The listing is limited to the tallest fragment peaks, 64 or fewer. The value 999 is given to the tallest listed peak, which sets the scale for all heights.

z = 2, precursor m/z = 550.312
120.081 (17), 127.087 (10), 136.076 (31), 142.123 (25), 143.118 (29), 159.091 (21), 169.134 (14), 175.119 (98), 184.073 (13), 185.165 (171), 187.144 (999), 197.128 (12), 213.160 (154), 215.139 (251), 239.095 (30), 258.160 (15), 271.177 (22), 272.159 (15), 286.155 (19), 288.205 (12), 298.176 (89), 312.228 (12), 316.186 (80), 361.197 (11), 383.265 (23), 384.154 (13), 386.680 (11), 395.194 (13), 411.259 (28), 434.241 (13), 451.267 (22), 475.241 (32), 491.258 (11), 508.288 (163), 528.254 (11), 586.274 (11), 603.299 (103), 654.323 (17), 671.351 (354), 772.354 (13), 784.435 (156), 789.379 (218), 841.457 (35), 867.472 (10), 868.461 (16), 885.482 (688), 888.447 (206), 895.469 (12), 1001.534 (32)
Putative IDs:
1. TITLYGYLR - 99%
Mods: none
Formula: C52H82N12O14
Source protein: GTP-binding protein AARP2 involved in 40S ribosome biogenesis (A0A0F7SK15)
Residues: 272-280
Protein's organism: Phaffia rhodozyma
Matched peaks: y1 (175.119); y2 (288.205); y3 (451.267); y4 (508.288); y5 (671.351); y6 (784.435); y7 (885.482); b2 (215.139); b3 (316.186); y2-NH3 (271.177); y3-NH3 (434.241); y4-NH3 (491.258); y5-NH3 (654.323); y7-H2O (867.472); y7-NH3 (868.461); b2-H2O (197.128); b3-H2O (298.176); b4-H2O (411.259); a2 (187.144); internal-YGY (384.154); Imm-Y (136.076)

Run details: Sample from Phaffia rhodozyma. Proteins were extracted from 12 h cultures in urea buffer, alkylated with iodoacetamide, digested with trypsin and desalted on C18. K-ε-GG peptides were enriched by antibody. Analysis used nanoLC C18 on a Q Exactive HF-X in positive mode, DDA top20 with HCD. Protein cleavage by trypsin. Recorded with HCD fragmentation (instrument: Q Exactive HF-X).